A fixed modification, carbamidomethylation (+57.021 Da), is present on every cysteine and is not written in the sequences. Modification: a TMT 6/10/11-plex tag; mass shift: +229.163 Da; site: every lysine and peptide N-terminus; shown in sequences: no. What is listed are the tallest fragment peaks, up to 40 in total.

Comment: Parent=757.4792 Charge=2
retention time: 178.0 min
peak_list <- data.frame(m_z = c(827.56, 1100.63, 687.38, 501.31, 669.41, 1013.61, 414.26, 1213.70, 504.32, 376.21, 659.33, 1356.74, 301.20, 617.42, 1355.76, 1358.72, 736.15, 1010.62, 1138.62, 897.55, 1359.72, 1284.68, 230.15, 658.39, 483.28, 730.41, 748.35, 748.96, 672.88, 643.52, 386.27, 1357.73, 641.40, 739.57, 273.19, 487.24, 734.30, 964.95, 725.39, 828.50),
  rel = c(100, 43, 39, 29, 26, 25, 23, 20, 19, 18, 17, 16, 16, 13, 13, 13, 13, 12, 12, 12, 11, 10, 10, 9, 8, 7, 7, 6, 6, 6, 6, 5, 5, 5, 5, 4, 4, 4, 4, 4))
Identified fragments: 273.19 [a1] | 301.20 [b1] | 376.21 [y1] | 386.27 [a2] | 414.26 [b2] | 483.28 [b3-H2O] | 487.24 [y2-NH3] | 501.31 [b3] | 504.32 [y2] | 617.42 [y3] | 669.41 [b4-H2O] | 687.38 [b4] | 730.41 [y4] | 748.35 [p-H2O^2] | 827.56 [y5] | 828.50 [y5 iso1] | 897.55 [b6] | 1010.62 [b7] | 1013.61 [y6] | 1100.63 [y7] | 1138.62 [b8] | 1213.70 [y8]
Matches:
1) AISWPLLQK, 0.99
Calculated mass: 1512.9434 Da
Mass error: +0.3 ppm
Explained intensity: 74%
Bonds covered: 8 of 8
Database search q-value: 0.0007
Measured neutral mass: 1512.944 Da

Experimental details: Material from Homo sapiens was analysed. Sample details: run type: fraction series; strain: Jurkat; material: cells; health: T-cell acute lymphoblastic leukemia cell line; time: 4 hours; tmt channels: vehicle (DMSO) x3, ALV1 1 µM, ALV2 1 µM; fraction: 6. The peptides result from digestion with trypsin. Acquired on Orbitrap Fusion Lumos with CID. Expect fragment mass errors of up to 0.5 m/z.